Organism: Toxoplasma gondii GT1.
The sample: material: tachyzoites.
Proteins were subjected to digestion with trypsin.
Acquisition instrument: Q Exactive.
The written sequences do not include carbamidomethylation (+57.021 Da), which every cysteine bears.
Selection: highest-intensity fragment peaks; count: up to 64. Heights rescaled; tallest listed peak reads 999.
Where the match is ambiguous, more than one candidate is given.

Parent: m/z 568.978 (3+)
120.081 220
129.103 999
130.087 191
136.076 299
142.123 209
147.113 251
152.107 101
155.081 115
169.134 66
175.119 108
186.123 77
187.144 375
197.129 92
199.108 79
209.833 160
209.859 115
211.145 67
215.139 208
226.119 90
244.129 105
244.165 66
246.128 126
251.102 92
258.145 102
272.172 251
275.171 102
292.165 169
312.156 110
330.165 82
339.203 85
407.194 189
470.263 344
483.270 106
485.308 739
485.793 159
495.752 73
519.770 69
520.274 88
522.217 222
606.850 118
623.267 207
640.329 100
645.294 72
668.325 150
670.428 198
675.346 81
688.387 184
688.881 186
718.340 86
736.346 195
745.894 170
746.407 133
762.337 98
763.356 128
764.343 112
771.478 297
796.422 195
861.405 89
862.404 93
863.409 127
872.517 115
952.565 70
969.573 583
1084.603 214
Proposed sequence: LTDYKDPTTGKPLQK
Confidence: 99%
Close rivals: -
Modified residues: none
Theoretical neutral mass: 1703.9094 Da
Share of listed intensity explained: 62%
Bond coverage: 12 of 14
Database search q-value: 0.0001
Protein match: methionine--tRNA ligase (TGGT1_289300, S7VYI1)
Position in protein: 414-428
Organism: Toxoplasma gondii
Measured neutral mass: 1703.912 Da
Residues the ladder does not order: G10-K11, P12-L13
Marked peaks:
y1 +K 147.113
y2 +Q 275.171
y4 +PL 485.308
y6 +GK 670.428
y7 +T 771.478
y8 +T 872.517
y9 +P 969.573
y10 +D 1084.603
y11²⁺ +K 606.850
y12²⁺ +Y 688.387
y13²⁺ +D 745.894
y14²⁺ +T 796.422
b2 +LT 215.139
b3 +D 330.165
b6 +YKD 736.346
y1-H2O 129.103
y1-NH3 130.087
y2-NH3 258.145
b2-H2O 197.129
b3-H2O 312.156
b6-H2O 718.340
a2 187.144
internal GK 186.123
internal PT 199.108
internal PL 211.145
internal KD 244.129
internal YK 292.165
internal PLQ 339.203
internal DYK 407.194
internal DYKD 522.217
Y immonium 136.076